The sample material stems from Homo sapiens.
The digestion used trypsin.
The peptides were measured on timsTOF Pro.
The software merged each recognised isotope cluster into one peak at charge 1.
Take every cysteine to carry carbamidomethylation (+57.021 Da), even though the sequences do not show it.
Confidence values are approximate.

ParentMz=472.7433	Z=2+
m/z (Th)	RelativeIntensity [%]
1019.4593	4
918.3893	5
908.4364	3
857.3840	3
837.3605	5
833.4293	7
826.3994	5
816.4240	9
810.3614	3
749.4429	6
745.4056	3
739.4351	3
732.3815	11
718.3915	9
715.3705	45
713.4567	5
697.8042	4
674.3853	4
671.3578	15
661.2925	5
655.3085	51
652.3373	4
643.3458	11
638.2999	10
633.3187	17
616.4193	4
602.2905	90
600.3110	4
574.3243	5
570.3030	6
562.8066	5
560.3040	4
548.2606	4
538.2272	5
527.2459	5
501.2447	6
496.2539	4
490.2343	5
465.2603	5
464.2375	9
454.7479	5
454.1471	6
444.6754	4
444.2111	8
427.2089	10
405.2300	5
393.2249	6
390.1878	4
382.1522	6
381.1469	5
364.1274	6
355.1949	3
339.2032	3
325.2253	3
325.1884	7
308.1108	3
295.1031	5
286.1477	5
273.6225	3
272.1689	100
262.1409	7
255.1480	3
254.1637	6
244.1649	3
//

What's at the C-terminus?
Arginine (R)

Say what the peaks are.
y2	272.1689
y4	501.2447
y5	602.2905
y6	715.3705
y7	816.4240
y2-H2O	254.1637
y2-NH3	255.1480
b3-H2O	325.1884
b6-H2O	655.3085
precursor-NH3++	464.2375
int. ITND	444.2111

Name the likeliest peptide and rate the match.
  QTITNDPR 99%